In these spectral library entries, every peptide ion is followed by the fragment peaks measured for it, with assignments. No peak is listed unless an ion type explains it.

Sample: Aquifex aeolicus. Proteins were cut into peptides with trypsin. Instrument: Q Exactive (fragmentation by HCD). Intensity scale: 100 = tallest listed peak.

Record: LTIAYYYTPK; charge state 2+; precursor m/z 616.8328
• 157.134 → 10 <int. IA-CO>
• 185.129 → 9 <int. IA>
• 187.144 → 51 <a2>
• 197.128 → 38 <b2-H2O>
• 215.139 → 100 <b2>
• 244.165 → 47 <y2>
• 265.118 → 5 <int. YT>
• 286.177 → 7 <int. TIA>
• 299.139 → 8 <int. YY-CO>
• 310.212 → 22 <b3-H2O>
• 327.135 → 6 <int. YY>
• 345.212 → 18 <y3>
• 398.170 → 11 <int. AYY>
• 490.269 → 8 <y4-H2O>
• 508.275 → 9 <y4>
• 671.340 → 21 <y5>
• 816.391 → 5 <y6-H2O>
• 834.402 → 41 <y6>
• 905.438 → 61 <y7>
• 1018.525 → 41 <y8>
• 1119.563 → 14 <y9>
Reliability: 0.99

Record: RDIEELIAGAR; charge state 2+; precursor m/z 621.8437
• 157.109 → 8 <y1-H2O>
• 158.091 → 15 <y1-NH3>
• 175.119 → 42 <y1>
• 215.138 → 10 <int. IE-CO>
• 243.133 → 8 <int. IE>
• 255.107 → 7 <b2-NH3>
• 272.135 → 21 <b2>
• 286.149 → 10 <y3-NH3>
• 357.186 → 11 <y4-NH3>
• 435.238 → 6 <b7^2>
• 600.382 → 9 <y6>
• 612.839 → 12 <p-H2O^2>
• 613.330 → 100 <p-NH3^2>
• 643.302 → 13 <b5>
• 729.420 → 17 <y7>
• 756.388 → 19 <b6>
• 858.465 → 7 <y8>
• 869.458 → 30 <b7>
• 940.508 → 9 <b8>
• 971.549 → 24 <y9>
• 1040.565 → 11 <a10>
• 1068.562 → 16 <b10>
• 1086.583 → 23 <y10>
Reliability: 0.99